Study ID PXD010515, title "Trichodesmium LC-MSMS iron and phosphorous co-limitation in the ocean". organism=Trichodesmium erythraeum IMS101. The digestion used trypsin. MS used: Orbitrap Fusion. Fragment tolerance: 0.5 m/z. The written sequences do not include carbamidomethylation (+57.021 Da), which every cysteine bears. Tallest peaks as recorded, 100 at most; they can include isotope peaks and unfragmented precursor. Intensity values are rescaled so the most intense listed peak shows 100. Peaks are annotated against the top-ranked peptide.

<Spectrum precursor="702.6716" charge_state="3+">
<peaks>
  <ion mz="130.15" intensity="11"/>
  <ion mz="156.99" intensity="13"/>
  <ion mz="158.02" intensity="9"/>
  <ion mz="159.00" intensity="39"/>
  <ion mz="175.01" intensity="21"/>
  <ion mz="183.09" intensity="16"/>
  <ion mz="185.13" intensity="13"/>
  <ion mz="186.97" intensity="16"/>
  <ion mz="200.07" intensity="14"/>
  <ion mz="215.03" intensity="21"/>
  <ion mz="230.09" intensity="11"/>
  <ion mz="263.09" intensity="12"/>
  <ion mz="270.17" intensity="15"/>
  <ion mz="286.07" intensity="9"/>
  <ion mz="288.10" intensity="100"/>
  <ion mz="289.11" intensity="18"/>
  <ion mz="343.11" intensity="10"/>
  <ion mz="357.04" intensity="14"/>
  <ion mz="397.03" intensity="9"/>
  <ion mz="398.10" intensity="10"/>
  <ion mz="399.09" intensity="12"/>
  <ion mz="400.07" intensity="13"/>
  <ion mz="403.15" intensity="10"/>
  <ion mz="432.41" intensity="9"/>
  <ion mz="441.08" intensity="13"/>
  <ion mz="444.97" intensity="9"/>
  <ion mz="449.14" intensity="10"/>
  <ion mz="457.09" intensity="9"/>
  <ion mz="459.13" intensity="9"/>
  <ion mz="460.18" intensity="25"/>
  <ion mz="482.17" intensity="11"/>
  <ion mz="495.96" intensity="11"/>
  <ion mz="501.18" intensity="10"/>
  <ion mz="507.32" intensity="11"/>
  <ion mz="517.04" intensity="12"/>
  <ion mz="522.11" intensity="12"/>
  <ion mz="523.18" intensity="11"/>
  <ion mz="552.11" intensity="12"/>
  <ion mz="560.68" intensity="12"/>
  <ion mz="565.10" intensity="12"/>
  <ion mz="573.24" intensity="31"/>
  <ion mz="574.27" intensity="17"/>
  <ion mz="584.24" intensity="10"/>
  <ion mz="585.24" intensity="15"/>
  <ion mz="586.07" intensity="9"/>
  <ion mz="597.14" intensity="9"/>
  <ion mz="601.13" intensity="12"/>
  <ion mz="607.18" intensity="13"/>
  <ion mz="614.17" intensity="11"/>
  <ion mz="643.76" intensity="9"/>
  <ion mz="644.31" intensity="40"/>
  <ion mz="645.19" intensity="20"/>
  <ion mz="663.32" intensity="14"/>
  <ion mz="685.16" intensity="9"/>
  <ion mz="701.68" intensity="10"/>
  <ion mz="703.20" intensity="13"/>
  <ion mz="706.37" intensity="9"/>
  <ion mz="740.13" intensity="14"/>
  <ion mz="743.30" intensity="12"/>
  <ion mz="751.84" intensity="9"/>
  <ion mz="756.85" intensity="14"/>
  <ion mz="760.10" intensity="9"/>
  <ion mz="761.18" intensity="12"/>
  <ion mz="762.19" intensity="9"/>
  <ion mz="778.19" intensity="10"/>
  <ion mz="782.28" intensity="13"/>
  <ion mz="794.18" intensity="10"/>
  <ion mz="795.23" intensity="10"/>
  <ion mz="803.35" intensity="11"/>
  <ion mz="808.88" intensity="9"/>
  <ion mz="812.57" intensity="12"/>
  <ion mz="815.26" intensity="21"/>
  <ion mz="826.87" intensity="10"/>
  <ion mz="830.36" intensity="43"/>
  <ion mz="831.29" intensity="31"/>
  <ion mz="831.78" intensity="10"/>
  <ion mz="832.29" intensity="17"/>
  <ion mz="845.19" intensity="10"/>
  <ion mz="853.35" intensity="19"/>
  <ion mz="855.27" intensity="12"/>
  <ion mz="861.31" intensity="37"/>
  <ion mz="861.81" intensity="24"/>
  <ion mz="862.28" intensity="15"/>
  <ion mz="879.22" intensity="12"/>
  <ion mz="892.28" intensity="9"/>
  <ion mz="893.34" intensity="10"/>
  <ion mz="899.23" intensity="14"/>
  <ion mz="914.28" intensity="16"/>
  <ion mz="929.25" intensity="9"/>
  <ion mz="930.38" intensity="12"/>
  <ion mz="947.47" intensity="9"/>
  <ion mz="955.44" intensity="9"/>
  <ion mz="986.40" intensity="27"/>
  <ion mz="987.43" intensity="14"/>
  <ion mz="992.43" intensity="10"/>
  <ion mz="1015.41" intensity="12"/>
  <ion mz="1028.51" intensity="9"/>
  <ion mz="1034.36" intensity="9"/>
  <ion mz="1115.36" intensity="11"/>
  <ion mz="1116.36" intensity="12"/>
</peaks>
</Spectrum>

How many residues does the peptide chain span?
The peptide is 19 residues long.

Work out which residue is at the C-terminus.
Arginine (R).

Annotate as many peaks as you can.
y1	175.01
y2	288.10
y3	403.15
y4	460.18
y5	573.24
y6	644.31
y7	830.36
y9	986.40
b2	215.03
b7	778.19
b8	892.28
b10^2+	560.68
y1-H2O	156.99
b4-H2O	457.09
Imm-W	159.00
y6 13C	645.19
y9 13C	987.43

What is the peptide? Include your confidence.
1. VDEMMATNVEGVWAIGDIR, very strong, 99%

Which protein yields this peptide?
Thioredoxin-disulfide reductase (Tery_1699, Q114W0), residues 262 to 280.

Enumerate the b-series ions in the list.
b2, b7, b8 and b10.

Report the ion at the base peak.
At m/z 288.10 the ion is y2, which denotes the last 2 residues (IR), charge 1+.